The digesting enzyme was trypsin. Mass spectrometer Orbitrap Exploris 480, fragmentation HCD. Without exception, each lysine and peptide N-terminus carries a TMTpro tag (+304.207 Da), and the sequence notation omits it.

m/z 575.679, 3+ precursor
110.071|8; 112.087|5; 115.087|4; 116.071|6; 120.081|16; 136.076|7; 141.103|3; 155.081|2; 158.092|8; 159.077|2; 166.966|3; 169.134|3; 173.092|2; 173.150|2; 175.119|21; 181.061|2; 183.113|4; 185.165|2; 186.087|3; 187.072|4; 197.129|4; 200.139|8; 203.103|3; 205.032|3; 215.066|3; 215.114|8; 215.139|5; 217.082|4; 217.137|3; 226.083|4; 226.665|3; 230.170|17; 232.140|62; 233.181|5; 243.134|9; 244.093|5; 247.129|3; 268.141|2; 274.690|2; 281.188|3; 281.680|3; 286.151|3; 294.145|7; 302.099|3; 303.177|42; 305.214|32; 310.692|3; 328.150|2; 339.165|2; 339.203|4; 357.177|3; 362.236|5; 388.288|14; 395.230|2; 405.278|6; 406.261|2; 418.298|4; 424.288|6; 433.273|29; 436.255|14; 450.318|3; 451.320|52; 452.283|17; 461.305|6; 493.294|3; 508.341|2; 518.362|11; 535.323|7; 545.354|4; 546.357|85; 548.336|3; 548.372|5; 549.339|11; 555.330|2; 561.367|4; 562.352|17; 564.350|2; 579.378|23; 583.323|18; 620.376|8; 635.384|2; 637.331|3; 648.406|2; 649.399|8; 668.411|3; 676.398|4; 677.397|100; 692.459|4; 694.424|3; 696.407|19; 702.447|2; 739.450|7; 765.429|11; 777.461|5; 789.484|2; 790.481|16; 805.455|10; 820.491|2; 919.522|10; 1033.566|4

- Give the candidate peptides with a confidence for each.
  GALMLENLQK [very strong]

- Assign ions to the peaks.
  451.320 y1 +K
579.378 y2 +Q
692.459 y3 +L
362.236 b1 +G
433.273 b2 +A
546.357 b3 +L
677.397 b4 +M
790.481 b5 +L
919.522 b6 +E
1033.566 b7 +N
561.367 y2-H2O
562.352 y2-NH3
281.680 y2-NH3++
789.484 y4-NH3
405.278 a2
518.362 a3
649.399 a4
339.165 LEN-H2O internal
357.177 LEN internal
305.214 tag ion

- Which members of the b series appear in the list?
  b1, b2, b3, b4, b5, b6 and b7.

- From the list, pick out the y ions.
  y1, y2 and y3.

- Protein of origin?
  Apoptotic chromatin condensation inducer in the nucleus (ACIN1, Q9UKV3), residues 104 to 113.

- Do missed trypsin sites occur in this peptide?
  There are none.